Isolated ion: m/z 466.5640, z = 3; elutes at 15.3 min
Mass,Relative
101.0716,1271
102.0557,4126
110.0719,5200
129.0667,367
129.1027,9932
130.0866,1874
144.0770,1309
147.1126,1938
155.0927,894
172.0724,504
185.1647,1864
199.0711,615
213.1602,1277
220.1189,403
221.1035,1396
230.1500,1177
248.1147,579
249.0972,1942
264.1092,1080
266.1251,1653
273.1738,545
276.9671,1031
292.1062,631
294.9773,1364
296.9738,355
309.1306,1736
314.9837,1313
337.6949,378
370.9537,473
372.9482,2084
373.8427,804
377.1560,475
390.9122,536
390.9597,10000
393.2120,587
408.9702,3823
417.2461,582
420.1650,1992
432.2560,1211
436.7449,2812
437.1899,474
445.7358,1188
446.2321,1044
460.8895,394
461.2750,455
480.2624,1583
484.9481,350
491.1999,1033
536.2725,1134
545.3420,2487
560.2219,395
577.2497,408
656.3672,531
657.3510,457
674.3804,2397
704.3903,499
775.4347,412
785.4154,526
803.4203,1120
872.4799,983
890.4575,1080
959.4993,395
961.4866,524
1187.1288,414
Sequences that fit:
  (+43.01)-QHQASEEIREK	99%
Precursor mass error: +0.5 ppm
Intensity explained: 51%
Protein: Spectrin beta chain, erythrocytic (SPTB, P11277)
Taxon: Homo sapiens
Neutral mass: 1396.670 Da
Fragment ions: 147.1126 [y1 +K] | 432.2560 [y3 +RE] | 545.3420 [y4 +I] | 273.1738 [y4 2+] | 674.3804 [y5 +E] | 337.6949 [y5 2+] | 803.4203 [y6 +E] | 890.4575 [y7 +S] | 445.7358 [y7 2+] | 961.4866 [y8 +A] | 172.0724 [b1 +(+43.01)-Q] | 309.1306 [b2 +H] | 437.1899 [b3 +Q] | 129.1027 [y1-H2O] | 130.0866 [y1-NH3] | 656.3672 [y5-H2O] | 657.3510 [y5-NH3] | 785.4154 [y6-H2O] | 393.2120 [y6-H2O 2+] | 536.2725 [y9-H2O 2+] | 292.1062 [b2-NH3] | 420.1650 [b3-NH3] | 491.1999 [b4-NH3] | 577.2497 [b5-H2O] | 144.0770 [a1] | 460.8895 [precursor-NH3 3+] | 101.0716 [Q immonium] | 102.0557 [E immonium] | 110.0719 [H immonium]

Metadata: The sample was sourced from Homo sapiens. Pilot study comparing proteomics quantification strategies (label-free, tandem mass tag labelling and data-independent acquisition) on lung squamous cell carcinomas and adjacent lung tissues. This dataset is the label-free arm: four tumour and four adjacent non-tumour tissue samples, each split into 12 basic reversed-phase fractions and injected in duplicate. Sample conditions: material: lung tissue; clinical group: adjacent non-tumor lung; method: label-free LC-MS/MS, Q Exactive, basic reversed-phase fractionation; fraction: bRPLC fraction 07. Enzyme used for proteolysis: trypsin. Dissociation method: HCD.